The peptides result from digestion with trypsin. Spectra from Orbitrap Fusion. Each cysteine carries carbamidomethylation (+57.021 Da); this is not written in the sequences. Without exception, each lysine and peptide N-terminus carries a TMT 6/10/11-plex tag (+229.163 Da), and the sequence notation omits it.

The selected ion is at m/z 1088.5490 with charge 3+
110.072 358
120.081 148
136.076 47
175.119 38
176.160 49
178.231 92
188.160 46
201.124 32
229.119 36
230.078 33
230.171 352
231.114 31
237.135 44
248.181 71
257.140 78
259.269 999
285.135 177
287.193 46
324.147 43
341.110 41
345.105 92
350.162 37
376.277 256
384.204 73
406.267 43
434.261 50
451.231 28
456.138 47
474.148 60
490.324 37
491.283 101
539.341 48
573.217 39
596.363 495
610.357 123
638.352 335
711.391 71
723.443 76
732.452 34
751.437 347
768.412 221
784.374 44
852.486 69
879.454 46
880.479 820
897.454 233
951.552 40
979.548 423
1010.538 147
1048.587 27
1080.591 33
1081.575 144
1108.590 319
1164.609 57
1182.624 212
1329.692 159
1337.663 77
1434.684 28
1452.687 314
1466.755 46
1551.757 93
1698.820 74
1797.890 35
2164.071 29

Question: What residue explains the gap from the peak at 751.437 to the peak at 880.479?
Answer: A gap of 129.042 fits glutamate (E), residue mass 129.043.

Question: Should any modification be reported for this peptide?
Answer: Nope.

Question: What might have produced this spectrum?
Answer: GFGFIEVEGGDDVFVHFTAIEGDGYK, 99%

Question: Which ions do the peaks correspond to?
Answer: 880.479 (b_6), 596.363 (y_3), 979.548 (b_7), 110.072 (imm. H), 230.171 (cleaved tag), 751.437 (b_5), 638.352 (b_4), 1108.590 (b_8), 1452.687 (b_12), 376.277 (y_1), 897.454 (y_6), 768.412 (y_5), 1182.624 (y_9), 285.135 (internal HF), 1329.692 (y_10), 120.081 (imm. F), 1010.538 (y_7), 1081.575 (y_8), 610.357 (a_4), 491.283 (b_3), 1551.757 (b_13), 345.105 (internal GGDD), 257.140 (internal HF-CO), 1337.663 (b_11), 723.443 (a_5), 1698.820 (b_14), 384.204 (internal FVH), 711.391 (y_4), 852.486 (a_6), 1164.609 (y_9-H2O), 434.261 (b_2), 539.341 (y_2), 136.076 (imm. Y), 287.193 (b_1), 1466.755 (y_11), 237.135 (internal VH), 406.267 (a_2), 951.552 (a_7), 229.119 (internal EV), 1797.890 (b_15), 1080.591 (a_8), 230.078 (internal GGD), 201.124 (internal EV-CO), 1434.684 (b_12-H2O)